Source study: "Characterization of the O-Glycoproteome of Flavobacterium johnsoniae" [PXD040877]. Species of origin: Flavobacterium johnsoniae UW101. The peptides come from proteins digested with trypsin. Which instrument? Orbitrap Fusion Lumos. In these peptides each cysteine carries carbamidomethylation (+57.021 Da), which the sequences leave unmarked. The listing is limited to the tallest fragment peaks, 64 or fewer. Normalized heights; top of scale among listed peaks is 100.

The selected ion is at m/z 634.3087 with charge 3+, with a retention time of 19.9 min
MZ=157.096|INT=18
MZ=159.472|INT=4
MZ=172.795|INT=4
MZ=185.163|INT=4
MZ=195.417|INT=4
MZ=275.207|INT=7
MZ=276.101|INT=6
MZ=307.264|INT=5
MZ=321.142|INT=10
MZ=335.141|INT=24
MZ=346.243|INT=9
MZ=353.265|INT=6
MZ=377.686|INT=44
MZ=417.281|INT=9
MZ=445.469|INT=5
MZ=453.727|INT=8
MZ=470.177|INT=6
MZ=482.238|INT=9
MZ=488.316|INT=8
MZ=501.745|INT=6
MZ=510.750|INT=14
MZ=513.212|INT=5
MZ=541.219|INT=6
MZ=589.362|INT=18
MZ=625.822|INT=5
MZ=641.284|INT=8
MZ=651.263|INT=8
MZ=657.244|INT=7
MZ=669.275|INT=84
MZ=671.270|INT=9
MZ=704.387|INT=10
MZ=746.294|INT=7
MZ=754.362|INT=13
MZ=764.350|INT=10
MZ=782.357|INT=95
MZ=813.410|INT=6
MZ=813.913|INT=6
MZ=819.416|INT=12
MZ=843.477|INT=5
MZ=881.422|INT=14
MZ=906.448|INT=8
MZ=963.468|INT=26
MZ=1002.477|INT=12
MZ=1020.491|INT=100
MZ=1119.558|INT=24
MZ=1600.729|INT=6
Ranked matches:
1) (carb)-TMGHAGAIVGGSDDTAAAKK - very likely, 90%
Modified residues: carbamylation on the N-terminus
Molecular formula: C77H129N25O29S
Precursor mass error: -3.5 ppm
Explained intensity: 81%
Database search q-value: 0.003
Source protein: Succinate--CoA ligase [ADP-forming] subunit alpha (sucD, A5FFV4)
Position in protein: 245-264
Taxon: Flavobacterium johnsoniae
Observed mass: 1899.904 Da
Ion assignments: y2 275.207, y3 346.243, y4 417.281, y5 488.316, y6 589.362, y7 704.387, y8 819.416, y9 906.448, y9++ 453.727, y10 963.468, y10++ 482.238, y11 1020.491, y11++ 510.750, y12 1119.558, y18++ 813.410, b2 276.101, b4 470.177, b5 541.219, b7 669.275, b7++ 335.141, b8 782.357, b9 881.422, y11-H2O 1002.477, y11-H2O++ 501.745, b7-H2O 651.263, b8-H2O 764.350, a8 754.362, internal VG 157.096, y18++ iso1 813.913